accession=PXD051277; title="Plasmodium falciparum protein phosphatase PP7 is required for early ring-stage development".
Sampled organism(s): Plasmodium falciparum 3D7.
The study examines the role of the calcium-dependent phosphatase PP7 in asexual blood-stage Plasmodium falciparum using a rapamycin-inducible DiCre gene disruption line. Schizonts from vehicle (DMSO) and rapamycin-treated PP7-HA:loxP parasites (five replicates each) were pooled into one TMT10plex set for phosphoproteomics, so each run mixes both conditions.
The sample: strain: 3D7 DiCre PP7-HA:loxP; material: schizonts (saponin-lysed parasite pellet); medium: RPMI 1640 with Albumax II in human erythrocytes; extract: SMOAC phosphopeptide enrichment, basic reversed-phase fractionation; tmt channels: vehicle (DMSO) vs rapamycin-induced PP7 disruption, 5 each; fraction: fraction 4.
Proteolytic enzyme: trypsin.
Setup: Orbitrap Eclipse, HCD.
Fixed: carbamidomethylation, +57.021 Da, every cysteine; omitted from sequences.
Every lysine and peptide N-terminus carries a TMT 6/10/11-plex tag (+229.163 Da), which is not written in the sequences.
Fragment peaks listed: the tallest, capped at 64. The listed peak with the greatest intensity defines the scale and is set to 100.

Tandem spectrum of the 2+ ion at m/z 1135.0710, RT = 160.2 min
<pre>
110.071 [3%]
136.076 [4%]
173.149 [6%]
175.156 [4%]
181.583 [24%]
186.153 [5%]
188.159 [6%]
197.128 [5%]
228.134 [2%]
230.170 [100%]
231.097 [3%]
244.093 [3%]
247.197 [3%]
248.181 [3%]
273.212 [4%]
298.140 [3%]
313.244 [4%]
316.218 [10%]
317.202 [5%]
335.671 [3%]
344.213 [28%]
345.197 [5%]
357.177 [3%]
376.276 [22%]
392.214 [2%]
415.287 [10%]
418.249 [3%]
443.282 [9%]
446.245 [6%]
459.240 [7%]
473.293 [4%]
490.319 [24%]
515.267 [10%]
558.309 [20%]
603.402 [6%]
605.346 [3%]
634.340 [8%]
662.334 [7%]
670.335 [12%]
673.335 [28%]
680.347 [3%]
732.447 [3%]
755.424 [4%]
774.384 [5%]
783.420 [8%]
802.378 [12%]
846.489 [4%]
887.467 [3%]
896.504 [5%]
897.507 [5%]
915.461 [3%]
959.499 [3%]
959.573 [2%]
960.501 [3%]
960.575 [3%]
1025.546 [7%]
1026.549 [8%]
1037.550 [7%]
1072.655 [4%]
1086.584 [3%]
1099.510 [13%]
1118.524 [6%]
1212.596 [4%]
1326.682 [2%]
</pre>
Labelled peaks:
230.170  whole tag
344.213  b1
673.335  b4
490.319  y2
376.276  y1
558.309  b3
1099.510  b8-98
802.378  b5
415.287  a2
316.218  a1
443.282  b2
603.402  y3
774.384  a5
1072.655  y7
846.489  y5
473.293  y2-17
1212.596  b9-98
732.447  y4
915.461  b6
887.467  a6
357.177  internal-LNE
959.573  y6
First choice: NVDDEIS(ph)DILNEINK (confidence 0.99)
Molecular formula: C88[13C]8H160N21[15N]2O37P | Monoisotopic mass: 2268.1292 Da | Matched intensity: 59% | Protein's organism: Plasmodium falciparum